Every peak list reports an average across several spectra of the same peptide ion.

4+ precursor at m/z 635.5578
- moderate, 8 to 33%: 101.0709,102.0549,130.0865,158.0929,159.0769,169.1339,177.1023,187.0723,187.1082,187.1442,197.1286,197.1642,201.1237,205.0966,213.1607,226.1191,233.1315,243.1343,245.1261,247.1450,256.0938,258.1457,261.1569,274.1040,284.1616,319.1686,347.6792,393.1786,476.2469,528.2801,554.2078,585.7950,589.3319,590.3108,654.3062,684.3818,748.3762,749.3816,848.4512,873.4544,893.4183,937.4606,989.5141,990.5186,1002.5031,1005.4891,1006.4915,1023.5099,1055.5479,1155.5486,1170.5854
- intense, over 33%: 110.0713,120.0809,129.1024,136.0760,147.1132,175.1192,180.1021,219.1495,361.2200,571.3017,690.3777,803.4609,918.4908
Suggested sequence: KLEEHGM(+15.99)TQLGEN(+0.98)HDITLDVSR - near certain
Modified residues: oxidation on M7 and deamidation on N13; Explained intensity: 37%; Protein: NADPH-dependent aldehyde reductase YqhD (yqhD, Q46856); Position in protein: 359-380; Species: Escherichia coli; Stretches of unproven order: K1-H5, M7-E12, V20-S21
Ions assigned:
m/z 101.0709: imm. Q
m/z 102.0549: imm. E
m/z 110.0713: imm. H
m/z 158.0929: y1-NH3
m/z 175.1192: y1
m/z 245.1261: y2-NH3
m/z 319.1686: b5^2
m/z 347.6792: b6^2
m/z 361.2200: y3
m/z 476.2469: y4
m/z 528.2801: y9^2
m/z 585.7950: y10^2
m/z 589.3319: y5
m/z 690.3777: y6
m/z 803.4609: y7
m/z 918.4908: y8
m/z 1006.4915: b9-CH4SO
m/z 1055.5479: y9
m/z 1170.5854: y10

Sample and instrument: The sample material stems from Escherichia coli. The fragments were produced by HCD.